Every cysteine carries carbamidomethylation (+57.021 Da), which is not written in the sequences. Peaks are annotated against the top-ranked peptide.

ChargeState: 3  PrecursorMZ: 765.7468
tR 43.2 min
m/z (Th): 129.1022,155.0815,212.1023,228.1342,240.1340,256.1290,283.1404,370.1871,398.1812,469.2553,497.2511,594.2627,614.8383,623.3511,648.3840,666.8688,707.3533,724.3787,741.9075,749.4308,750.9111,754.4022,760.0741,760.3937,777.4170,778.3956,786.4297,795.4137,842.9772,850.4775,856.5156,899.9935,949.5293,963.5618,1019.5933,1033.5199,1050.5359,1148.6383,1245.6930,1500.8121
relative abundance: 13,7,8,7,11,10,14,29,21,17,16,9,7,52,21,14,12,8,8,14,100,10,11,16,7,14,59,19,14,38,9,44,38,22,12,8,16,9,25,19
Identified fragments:
648.3840  y5
749.4308  y6
850.4775  y7
963.5618  y8
1148.6383  y10
1245.6930  y11
623.3511  y11(2+)
666.8688  y12(2+)
1500.8121  y14
750.9111  y14(2+)
786.4297  y15(2+)
842.9772  y16(2+)
899.9935  y17(2+)
949.5293  y18(2+)
155.0815  b2
212.1023  b3
398.1812  b4
497.2511  b5
724.3787  b7
795.4137  b8
1050.5359  b11
129.1022  y1-H2O
614.8383  y11-NH3(2+)
741.9075  y14-H2O(2+)
594.2627  b6-NH3
707.3533  b7-NH3
370.1871  a4
469.2553  a5
760.0741  parent-NH3(3+)
228.1342  internal NL
240.1340  internal APA
256.1290  internal PAS
283.1404  internal PGQ
First choice: GPGWVNLAPASPGQLTTPRTFK (near certain)
PTMs: none; Theoretical neutral mass: 2294.2172 Da; Explained intensity: 90%

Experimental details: Conditions of this sample: run type: standard. The method of fragmentation was HCD. These are synthetic peptides, not a digest.